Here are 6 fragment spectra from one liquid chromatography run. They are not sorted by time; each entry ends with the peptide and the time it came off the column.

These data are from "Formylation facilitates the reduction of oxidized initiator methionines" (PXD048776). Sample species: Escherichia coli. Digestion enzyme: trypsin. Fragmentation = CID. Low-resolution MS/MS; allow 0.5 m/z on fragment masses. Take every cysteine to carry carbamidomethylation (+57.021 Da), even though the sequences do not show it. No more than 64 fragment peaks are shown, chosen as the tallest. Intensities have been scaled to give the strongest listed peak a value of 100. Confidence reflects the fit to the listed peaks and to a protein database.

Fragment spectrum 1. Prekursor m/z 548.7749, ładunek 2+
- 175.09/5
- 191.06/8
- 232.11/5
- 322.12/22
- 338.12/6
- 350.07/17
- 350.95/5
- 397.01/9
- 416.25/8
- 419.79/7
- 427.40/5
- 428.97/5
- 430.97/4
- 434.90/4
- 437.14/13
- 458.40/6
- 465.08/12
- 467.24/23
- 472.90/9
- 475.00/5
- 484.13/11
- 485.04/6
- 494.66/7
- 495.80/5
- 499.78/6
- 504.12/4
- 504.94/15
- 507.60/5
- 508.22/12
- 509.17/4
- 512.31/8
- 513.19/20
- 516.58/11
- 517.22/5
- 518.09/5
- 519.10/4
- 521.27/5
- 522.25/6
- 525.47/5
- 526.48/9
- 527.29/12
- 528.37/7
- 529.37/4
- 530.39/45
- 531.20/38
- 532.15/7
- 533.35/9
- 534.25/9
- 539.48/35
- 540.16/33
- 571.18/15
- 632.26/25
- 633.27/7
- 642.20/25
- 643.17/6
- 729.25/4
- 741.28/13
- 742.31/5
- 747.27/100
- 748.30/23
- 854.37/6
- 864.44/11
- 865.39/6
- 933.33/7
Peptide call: YWDSEIKR
Posterior probability: 98%
Peak assignments: 175.09 -> y1, 322.12 -> a2, 350.07 -> b2, 350.95 -> b2 13C, 416.25 -> y3, 437.14 -> a3, 465.08 -> b3, 467.24 -> y7++, 527.29 -> y4-H2O, 534.25 -> b4-H2O, 539.48 -> parent-H2O++, 632.26 -> y5, 633.27 -> y5 13C, 729.25 -> y6-H2O, 747.27 -> y6, 748.30 -> y6 13C, 933.33 -> y7
Eluted at 44.7 min

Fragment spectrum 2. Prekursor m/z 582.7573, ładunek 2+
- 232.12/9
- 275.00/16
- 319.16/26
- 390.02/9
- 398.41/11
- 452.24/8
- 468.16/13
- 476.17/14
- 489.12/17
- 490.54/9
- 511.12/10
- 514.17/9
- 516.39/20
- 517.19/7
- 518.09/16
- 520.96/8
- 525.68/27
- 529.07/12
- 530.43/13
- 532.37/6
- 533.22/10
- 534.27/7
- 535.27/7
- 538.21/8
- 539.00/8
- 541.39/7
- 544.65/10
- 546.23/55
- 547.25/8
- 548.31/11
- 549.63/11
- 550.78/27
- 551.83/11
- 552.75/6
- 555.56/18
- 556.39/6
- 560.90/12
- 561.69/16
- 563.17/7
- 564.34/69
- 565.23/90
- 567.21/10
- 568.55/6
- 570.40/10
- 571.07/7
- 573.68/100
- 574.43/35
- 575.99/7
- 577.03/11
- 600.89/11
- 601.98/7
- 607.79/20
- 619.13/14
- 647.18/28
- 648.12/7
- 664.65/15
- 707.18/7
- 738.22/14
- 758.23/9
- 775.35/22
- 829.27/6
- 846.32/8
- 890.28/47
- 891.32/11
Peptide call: NCDQTGGLSGR
Posterior probability: 99%
Peak assignments: 232.12 -> y2, 275.00 -> b2, 319.16 -> y3, 390.02 -> b3, 489.12 -> y5, 518.09 -> b4, 525.68 -> y10++, 546.23 -> y6, 547.25 -> y6 13C, 573.68 -> parent-H2O++, 619.13 -> b5, 647.18 -> y7, 775.35 -> y8, 829.27 -> b8-NH3, 846.32 -> b8, 890.28 -> y9, 891.32 -> y9 13C
Eluted at 21.5 min

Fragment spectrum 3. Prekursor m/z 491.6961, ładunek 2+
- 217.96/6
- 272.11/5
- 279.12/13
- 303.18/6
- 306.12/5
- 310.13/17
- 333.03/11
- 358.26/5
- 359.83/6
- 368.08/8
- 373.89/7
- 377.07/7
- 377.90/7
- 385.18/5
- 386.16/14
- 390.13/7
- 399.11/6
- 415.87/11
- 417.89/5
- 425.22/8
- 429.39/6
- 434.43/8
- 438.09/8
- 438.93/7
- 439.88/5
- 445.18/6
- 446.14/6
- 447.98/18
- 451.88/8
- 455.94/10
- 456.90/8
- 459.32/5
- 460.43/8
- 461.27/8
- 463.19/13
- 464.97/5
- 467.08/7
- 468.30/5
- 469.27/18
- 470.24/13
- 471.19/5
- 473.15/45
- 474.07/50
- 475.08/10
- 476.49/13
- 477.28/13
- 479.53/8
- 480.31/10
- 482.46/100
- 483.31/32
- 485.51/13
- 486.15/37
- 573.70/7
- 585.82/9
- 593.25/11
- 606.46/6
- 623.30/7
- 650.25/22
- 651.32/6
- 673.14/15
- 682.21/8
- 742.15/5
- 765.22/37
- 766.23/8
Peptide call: GCDGPWGPH
Posterior probability: 95%
Peak assignments: 217.96 -> b2, 310.13 -> y3, 333.03 -> b3, 390.13 -> b4, 463.19 -> y8++, 482.46 -> parent-H2O++, 593.25 -> y5, 650.25 -> y6, 651.32 -> y6 13C, 673.14 -> b6, 765.22 -> y7, 766.23 -> y7 13C
Eluted at 40.4 min

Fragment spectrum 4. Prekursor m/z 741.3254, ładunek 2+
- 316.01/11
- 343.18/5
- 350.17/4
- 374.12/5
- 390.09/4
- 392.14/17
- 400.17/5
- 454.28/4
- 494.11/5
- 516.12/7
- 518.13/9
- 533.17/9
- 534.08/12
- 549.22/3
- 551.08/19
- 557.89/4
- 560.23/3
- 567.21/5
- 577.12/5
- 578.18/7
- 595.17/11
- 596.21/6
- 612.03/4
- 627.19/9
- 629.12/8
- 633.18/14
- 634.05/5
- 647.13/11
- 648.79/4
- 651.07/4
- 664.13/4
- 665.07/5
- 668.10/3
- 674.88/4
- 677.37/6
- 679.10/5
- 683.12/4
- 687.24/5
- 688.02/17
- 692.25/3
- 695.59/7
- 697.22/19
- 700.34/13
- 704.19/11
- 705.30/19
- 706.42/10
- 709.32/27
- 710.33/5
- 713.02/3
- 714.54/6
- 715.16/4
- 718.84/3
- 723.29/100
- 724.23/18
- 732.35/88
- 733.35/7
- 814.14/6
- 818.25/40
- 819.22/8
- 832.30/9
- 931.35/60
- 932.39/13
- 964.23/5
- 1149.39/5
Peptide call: QGM[Oxidation]W[Dioxidation]LNADQQSR
Posterior probability: 90%
Peak assignments: 316.01 -> b3-NH3, 390.09 -> y3, 518.13 -> y4, 533.17 -> b4-H2O, 534.08 -> b4-NH3, 551.08 -> b4, 633.18 -> y5, 634.05 -> y5 13C, 647.13 -> b5-NH3, 648.79 -> y10++, 664.13 -> b5, 687.24 -> y6-NH3, 704.19 -> y6, 732.35 -> parent-H2O++, 818.25 -> y7, 819.22 -> y7 13C, 832.30 -> b7-NH3, 931.35 -> y8, 932.39 -> y8 13C, 964.23 -> b8, 1149.39 -> y9
Eluted at 26.4 min

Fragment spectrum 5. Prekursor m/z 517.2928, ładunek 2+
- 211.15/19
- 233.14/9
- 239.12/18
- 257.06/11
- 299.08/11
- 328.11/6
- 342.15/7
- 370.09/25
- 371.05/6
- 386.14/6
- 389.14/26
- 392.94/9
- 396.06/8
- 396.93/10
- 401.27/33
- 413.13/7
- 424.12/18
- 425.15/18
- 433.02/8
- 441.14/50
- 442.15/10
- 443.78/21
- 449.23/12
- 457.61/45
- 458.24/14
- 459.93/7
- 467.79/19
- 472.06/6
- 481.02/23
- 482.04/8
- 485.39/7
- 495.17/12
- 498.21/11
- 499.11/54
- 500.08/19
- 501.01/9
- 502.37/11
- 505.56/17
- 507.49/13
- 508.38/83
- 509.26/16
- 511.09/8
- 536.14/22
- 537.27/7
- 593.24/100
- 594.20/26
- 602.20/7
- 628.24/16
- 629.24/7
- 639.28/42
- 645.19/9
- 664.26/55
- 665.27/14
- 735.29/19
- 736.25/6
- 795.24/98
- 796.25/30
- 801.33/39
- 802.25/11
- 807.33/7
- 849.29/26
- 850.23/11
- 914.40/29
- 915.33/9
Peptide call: ALNAAGFRIT
Posterior probability: 99%
Peak assignments: 233.14 -> y2, 299.08 -> b3, 342.15 -> a4, 370.09 -> b4, 389.14 -> y3, 401.27 -> b8++, 413.13 -> a5, 424.12 -> b5-NH3, 441.14 -> b5, 442.15 -> b5 13C, 457.61 -> b9++, 498.21 -> b6, 508.38 -> parent-H2O++, 536.14 -> y4, 537.27 -> y4 13C, 593.24 -> y5, 594.20 -> y5 13C, 628.24 -> b7-NH3, 629.24 -> b7-NH3 13C, 645.19 -> b7, 664.26 -> y6, 665.27 -> y6 13C, 735.29 -> y7, 736.25 -> y7 13C, 801.33 -> b8, 802.25 -> b8 13C, 849.29 -> y8, 850.23 -> y8 13C, 914.40 -> b9, 915.33 -> b9 13C
Eluted at 63.4 min

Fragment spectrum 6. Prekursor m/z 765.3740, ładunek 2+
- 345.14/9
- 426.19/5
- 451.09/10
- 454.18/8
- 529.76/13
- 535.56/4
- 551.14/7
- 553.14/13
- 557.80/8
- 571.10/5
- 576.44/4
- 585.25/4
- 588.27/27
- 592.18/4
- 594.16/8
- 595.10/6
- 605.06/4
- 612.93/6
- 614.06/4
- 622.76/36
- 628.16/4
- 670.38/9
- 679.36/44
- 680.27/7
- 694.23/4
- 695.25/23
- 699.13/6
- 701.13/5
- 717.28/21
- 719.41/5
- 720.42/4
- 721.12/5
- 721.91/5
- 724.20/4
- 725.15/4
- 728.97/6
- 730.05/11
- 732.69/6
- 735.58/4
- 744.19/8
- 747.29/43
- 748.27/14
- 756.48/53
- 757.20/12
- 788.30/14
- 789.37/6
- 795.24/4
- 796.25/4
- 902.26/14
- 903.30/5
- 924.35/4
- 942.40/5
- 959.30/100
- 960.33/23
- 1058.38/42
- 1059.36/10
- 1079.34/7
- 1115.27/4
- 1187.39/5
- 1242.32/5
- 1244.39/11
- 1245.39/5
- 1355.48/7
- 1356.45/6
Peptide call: ATLGEVGNAEHM[Dioxidation]LR
Posterior probability: 90%
Peak assignments: 451.09 -> y3, 454.18 -> b5-H2O, 529.76 -> y9++, 553.14 -> b6-H2O, 588.27 -> y4, 594.16 -> y10++, 622.76 -> y11++, 628.16 -> b7, 670.38 -> y12-H2O++, 679.36 -> y12++, 699.13 -> y5-H2O, 717.28 -> y5, 724.20 -> b8-H2O, 730.05 -> y13++, 756.48 -> parent-H2O++, 788.30 -> y6, 789.37 -> y6 13C, 795.24 -> b9-H2O, 902.26 -> y7, 903.30 -> y7 13C, 924.35 -> b10-H2O, 942.40 -> b10, 959.30 -> y8, 960.33 -> y8 13C, 1058.38 -> y9, 1059.36 -> y9 13C, 1079.34 -> b11, 1187.39 -> y10, 1242.32 -> b12, 1244.39 -> y11, 1245.39 -> y11 13C, 1355.48 -> b13, 1356.45 -> b13 13C
Eluted at 47.1 min